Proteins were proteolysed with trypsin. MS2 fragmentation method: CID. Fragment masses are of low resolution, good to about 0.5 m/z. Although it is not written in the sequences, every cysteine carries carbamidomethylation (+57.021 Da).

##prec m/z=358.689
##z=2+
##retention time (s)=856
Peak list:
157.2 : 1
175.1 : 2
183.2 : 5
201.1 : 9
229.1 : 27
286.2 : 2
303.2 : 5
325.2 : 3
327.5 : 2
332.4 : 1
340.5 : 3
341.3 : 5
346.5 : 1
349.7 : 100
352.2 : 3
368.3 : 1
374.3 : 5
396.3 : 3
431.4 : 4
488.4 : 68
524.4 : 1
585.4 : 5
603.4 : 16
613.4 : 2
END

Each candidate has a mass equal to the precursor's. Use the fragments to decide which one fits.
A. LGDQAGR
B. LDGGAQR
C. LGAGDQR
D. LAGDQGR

(B)

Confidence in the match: very high
Peak labels: 349.7 [p-H2O^2], 488.4 [y5], 229.1 [b2], 603.4 [y6], 201.1 [a2], 585.4 [y6-H2O], 303.2 [y2], 374.3 [y3], 431.4 [y4], 325.2 [b4-H2O], 396.3 [b5-H2O], 175.1 [y1]